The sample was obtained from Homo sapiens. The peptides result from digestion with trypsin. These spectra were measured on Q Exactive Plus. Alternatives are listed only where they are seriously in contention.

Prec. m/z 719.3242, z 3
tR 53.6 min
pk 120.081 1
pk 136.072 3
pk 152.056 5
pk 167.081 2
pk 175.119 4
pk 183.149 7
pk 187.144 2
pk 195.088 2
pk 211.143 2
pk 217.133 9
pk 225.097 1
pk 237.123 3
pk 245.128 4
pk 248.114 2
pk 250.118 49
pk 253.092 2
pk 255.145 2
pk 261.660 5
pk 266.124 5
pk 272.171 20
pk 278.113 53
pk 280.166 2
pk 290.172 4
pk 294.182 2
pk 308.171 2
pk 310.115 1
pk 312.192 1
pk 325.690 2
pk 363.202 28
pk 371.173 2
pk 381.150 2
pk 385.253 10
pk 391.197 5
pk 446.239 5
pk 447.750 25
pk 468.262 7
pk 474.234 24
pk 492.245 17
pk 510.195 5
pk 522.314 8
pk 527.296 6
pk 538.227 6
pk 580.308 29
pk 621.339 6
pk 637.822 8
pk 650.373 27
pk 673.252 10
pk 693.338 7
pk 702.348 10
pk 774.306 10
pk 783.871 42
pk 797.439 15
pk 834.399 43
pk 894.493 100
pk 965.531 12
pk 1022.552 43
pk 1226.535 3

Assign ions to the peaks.
175.119 y1 +R, 272.171 y2 +P, 385.253 y3 +L, 522.314 y4 +H, 261.660 y4++, 290.172 y5++ +G, 650.373 y6 +A, 325.690 y6++, 797.439 y7 +F, 894.493 y8 +P, 447.750 y8++, 965.531 y9 +A, 1022.552 y10 +G, 580.308 y11++ +H, 637.822 y12++ +D, 702.348 y13++ +E, 783.871 y14++ +Y, 834.399 y15++ +T, 255.145 y2-NH3, 693.338 y13-H2O++, 278.113 b3-H3PO4, 391.197 b4-H3PO4, 492.245 b5-H3PO4, 183.149 internal PL-CO, 195.088 internal HG, 211.143 internal PL, 217.133 internal PF-CO, 225.097 internal DH-CO, 245.128 internal PF, 253.092 internal DH, 266.124 internal HGA, 294.182 internal PLT-H2O, 308.171 internal GHL, 310.115 internal DHG, 312.192 internal PLT, 381.150 internal DHGA, 120.081 imm(F)

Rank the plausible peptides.
(pyro)-QS(ph)PLTYEDHGAPFAGHLPR [0.99]

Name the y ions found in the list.
y1, y2, y3, y4, y5, y6, y7, y8, y9, y10, y11, y12, y13, y14 and y15.

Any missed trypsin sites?
Count: 0.

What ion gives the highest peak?
The ion observed at m/z 894.493 is y8. It represents the last 8 residues (PFAGHLPR), charge 1+.

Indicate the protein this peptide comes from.
Nuclear receptor corepressor 2 (NCOR2, Q9Y618), residues 1538 to 1556.